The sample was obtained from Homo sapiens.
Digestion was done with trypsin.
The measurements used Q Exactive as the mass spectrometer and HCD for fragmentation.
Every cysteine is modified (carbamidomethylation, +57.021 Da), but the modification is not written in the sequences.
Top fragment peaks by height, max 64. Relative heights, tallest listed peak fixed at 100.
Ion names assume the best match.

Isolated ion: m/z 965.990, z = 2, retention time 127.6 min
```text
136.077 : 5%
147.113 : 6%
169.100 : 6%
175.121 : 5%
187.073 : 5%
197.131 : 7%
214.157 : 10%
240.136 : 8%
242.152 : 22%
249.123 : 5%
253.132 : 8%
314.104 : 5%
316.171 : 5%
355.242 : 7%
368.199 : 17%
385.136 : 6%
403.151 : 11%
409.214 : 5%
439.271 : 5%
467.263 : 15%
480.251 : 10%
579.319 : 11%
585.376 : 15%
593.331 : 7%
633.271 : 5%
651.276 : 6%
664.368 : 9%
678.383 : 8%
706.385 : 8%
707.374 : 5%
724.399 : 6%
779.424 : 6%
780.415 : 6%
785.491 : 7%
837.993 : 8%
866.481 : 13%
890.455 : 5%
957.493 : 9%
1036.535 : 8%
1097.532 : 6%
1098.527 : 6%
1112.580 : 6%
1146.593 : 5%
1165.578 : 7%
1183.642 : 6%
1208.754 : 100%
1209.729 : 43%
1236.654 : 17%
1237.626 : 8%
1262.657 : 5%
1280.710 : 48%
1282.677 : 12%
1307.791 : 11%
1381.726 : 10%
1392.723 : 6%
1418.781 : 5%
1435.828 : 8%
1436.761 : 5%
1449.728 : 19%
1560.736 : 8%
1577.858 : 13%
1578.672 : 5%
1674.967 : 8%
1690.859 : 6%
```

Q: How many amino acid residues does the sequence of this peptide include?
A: 18 amino acid residues.

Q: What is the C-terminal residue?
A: Lysine (K).

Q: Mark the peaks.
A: {"147.113": "y1 +K", "409.214": "y3 +DF", "579.319": "y5 +GI", "678.383": "y6 +V", "779.424": "y7 +T", "866.481": "y8 +S", "1112.580": "y10 +FV", "1183.642": "y11 +A", "1280.710": "y12 +P", "1381.726": "y13 +T", "187.073": "b2 +AD", "403.151": "b4 +DT", "651.276": "b6 +FT", "1262.657": "y12-H2O", "385.136": "b4-H2O"}

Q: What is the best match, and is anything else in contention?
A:
1) ADDTFTPAFVSTVGIDFK (99%)